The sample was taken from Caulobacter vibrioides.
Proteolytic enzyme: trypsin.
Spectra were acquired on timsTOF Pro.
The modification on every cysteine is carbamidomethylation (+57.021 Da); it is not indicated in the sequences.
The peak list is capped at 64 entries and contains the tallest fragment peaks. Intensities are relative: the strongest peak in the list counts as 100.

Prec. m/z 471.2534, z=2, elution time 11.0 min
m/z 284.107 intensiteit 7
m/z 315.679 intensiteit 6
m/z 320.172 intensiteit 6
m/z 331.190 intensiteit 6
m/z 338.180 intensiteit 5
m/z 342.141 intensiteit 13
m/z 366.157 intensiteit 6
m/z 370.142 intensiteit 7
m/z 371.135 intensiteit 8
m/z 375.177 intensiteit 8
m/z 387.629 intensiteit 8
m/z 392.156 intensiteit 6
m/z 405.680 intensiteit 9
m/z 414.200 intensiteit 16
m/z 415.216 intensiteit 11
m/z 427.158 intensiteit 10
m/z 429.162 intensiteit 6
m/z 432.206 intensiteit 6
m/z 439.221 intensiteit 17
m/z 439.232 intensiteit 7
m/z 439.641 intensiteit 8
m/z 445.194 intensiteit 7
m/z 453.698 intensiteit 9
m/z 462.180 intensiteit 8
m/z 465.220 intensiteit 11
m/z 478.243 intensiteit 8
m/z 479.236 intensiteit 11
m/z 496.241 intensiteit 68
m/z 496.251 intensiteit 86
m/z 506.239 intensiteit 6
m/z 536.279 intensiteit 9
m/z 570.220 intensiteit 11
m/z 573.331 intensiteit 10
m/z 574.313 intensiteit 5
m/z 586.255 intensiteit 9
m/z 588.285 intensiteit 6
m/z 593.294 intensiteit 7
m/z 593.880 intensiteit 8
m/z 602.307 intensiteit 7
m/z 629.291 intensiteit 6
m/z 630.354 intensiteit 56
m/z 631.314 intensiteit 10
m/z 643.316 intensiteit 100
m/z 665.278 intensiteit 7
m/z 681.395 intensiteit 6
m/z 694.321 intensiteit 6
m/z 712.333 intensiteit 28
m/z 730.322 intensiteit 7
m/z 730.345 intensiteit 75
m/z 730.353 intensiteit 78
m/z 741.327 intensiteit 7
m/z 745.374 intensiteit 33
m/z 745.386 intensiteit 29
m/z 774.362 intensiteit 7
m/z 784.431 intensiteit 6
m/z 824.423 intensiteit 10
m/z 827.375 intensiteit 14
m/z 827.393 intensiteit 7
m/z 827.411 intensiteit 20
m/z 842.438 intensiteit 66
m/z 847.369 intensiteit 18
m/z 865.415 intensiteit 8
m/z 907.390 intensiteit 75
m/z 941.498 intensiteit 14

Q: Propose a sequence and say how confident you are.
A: VPDGPLTSR
How sure: very high, 99%

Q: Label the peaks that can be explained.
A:
mz,ion
315.679,y6^2
573.331,y5
630.354,y6
745.386,y7
824.423,y8-H2O
842.438,y8
941.498,p

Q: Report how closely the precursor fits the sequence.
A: From the calculated m/z, 471.2562, an error of -5.9 ppm follows.